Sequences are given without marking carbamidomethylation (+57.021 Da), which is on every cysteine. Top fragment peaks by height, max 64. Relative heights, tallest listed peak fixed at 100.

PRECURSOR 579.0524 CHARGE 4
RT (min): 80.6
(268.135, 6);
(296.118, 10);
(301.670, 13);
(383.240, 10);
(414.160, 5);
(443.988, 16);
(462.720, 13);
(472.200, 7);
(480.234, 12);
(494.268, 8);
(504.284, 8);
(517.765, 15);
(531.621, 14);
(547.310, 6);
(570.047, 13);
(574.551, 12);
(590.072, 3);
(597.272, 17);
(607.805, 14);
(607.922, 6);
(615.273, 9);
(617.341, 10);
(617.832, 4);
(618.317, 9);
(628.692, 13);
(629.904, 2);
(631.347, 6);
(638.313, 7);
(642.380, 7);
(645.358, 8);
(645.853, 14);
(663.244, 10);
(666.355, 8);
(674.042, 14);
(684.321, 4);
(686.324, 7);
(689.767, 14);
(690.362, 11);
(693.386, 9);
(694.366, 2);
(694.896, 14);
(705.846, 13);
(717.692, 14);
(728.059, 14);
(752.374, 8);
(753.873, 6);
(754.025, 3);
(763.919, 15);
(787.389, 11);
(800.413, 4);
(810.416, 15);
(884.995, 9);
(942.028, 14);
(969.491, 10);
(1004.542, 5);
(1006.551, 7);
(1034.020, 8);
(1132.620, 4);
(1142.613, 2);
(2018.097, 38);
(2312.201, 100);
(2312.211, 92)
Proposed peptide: MYHLLEHVGTKPN(deam)VFYHVK 75% or other 25%
Precursor neutral mass: 2312.180 Da
Fragment assignments: 383.240 (y3 +HVK); 693.386 (y5 +FY); 1004.542 (y8 +PN(deam)V); 1132.620 (y9 +K); 617.341 (y10²⁺ +T); 645.853 (y11²⁺ +G); 763.919 (y13²⁺ +HV); 884.995 (y15²⁺ +LE); 728.059 (y18³⁺ +YHL); 787.389 (b6); 462.720 (b7²⁺ +H); 414.160 (b3-H2O); 752.374 (b13-H2O²⁺); 574.551 (prec-H2O⁴⁺)

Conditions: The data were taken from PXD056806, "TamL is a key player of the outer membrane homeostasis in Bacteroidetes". The sample was taken from Flavobacterium johnsoniae. Sample details: medium: CYE medium. Peptides were generated by digestion with trypsin. Acquired on timsTOF Pro.